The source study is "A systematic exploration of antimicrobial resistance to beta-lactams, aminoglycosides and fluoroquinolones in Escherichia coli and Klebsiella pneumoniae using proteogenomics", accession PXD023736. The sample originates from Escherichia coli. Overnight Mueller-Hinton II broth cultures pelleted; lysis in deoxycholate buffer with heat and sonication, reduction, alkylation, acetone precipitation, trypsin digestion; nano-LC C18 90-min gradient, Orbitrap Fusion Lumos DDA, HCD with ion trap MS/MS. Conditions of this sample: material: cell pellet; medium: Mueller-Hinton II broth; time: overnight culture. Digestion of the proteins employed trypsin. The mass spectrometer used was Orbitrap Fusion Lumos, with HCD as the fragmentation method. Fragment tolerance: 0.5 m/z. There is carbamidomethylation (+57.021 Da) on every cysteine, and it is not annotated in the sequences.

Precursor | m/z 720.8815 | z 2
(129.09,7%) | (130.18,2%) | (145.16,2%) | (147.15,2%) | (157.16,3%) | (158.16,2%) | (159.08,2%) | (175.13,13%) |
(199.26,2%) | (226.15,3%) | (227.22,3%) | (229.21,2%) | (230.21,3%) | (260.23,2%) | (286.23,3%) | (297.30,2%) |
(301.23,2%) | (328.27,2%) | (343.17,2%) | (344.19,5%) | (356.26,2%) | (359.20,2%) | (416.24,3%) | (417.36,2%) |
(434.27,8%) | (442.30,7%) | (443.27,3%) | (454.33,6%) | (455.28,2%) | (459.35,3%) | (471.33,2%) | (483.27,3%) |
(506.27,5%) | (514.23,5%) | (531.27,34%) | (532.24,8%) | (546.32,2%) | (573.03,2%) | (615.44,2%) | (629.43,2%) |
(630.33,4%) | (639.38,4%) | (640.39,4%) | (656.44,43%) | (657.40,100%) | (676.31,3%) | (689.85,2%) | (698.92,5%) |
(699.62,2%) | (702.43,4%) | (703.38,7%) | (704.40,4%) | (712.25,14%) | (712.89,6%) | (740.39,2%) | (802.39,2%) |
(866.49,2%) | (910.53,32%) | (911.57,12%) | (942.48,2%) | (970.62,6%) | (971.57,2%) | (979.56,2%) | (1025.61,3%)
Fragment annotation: y1 +R = 175.13, y4 +PQA = 471.33, y6 +PA = 639.38, y7 +T = 740.39, y9 +GL = 910.53, y10 +N(deam) = 1025.61, b4 = 416.24, b5 +N(deam) = 531.27, b8 +GLT = 802.39, b10 +PA = 970.62, y1-18 = 157.16, y3-18 = 356.26, y4-17 = 454.33, b2-18 = 226.15, b3-18 = 297.30, b5-17 = 514.23, a1 = 129.09, a10 = 942.48, y4-17+i = 455.28, b5+i = 532.24, y9+i = 911.57, b10+i = 971.57
Shortlist: {"RSATN(deam)GLTPAPQAR": "very likely"}
Mods: deamidation on N5; Chemical formula: C59H101N21O21; Mass error: +0.2 ppm; Cleavages seen: 6 of 13; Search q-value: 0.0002; Source protein: Formate dehydrogenase-O iron-sulfur subunit (fdoH, P0AAJ5); Location: 11-24